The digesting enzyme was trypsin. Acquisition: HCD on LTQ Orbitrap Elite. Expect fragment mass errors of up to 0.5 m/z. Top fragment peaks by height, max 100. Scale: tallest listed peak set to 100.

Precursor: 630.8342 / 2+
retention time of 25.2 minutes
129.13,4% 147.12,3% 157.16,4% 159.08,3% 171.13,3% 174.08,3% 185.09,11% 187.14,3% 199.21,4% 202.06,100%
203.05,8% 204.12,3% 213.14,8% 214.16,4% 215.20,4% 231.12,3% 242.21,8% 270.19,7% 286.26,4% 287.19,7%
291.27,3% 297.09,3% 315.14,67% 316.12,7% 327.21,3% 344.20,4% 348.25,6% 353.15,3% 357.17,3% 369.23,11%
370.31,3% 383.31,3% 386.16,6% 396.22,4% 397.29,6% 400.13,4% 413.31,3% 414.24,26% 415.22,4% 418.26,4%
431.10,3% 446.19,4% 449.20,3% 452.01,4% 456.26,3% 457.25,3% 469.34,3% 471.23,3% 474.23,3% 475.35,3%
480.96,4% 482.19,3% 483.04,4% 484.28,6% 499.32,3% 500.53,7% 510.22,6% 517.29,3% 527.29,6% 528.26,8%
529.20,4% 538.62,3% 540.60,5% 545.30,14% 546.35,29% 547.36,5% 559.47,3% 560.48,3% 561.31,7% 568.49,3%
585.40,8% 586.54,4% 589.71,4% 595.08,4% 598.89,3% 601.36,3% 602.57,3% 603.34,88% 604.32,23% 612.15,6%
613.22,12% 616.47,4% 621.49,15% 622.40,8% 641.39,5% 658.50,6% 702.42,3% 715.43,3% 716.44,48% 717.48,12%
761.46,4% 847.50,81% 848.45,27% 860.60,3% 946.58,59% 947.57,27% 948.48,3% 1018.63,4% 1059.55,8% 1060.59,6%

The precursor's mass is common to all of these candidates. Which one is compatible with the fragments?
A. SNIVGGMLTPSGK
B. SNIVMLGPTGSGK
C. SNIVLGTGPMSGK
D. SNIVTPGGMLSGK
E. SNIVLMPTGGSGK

B

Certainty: high
Matched peaks: 147.12: y1; 204.12: y2; 291.27: y3; 348.25: y4; 449.20: y5; 546.35: y6; 603.34: y7; 716.44: y8; 847.50: y9; 946.58: y10; 1059.55: y11; 202.06: b2; 315.14: b3; 414.24: b4; 545.30: b5; 715.43: b7; 129.13: y1-H2O; 187.14: y2-NH3; 585.40: y7-H2O; 185.09: b2-NH3; 297.09: b3-H2O; 396.22: b4-H2O; 397.29: b4-NH3; 527.29: b5-H2O; 641.39: b6-NH3; 174.08: a2; 287.19: a3; 517.29: a5; 415.22: b4 M+1; 547.36: y6 M+1; 586.54: y7-H2O M+1; 604.32: y7 M+1; 717.48: y8 M+1; 848.45: y9 M+1; 947.57: y10 M+1; 1060.59: y11 M+1